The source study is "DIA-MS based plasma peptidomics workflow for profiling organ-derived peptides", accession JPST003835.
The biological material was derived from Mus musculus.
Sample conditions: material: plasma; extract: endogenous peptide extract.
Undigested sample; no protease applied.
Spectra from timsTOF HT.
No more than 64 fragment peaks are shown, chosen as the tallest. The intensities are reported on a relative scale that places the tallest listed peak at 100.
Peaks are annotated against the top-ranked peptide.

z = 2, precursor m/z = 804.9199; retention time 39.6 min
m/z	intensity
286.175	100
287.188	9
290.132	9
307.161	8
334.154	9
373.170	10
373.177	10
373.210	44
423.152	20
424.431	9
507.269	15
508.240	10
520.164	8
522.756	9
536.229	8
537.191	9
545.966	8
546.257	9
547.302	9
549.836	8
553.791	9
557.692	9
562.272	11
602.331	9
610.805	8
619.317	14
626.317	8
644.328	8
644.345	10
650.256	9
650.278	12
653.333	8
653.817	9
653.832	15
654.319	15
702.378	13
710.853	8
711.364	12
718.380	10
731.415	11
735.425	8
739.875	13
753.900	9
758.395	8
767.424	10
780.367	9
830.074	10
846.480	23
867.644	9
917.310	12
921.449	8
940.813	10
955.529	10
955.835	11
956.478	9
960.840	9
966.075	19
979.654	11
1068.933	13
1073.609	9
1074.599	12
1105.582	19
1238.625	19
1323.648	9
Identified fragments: 286.175 = y3; 373.210 = y4; 718.380 = y7; 846.480 = y8; 1073.609 = y10; 373.170 = b4; 536.229 = b5; 650.278 = b6; 1105.582 = b10; 1323.648 = b12; 710.853 = b13++; 739.875 = y14-NH3++; 653.333 = b12-H2O++; 653.817 = b12-NH3++; 758.395 = b14-H2O++; 508.240 = a5; 423.152 = int(SGDY)
Candidate: ISGDYNLKTLMSPLG [99%]
Modifications: none; Molecular formula: C71H117N17O23S; Precursor mass error: +1.5 ppm; Intensity explained: 40%; Bonds covered: 9 of 14; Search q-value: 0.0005; Protein match: Alpha-1-antitrypsin 1-2 (Serpina1b, P22599); Protein's organism: Mus musculus; Order not shown by the fragments: I1-D4, T9-L10, L14-G15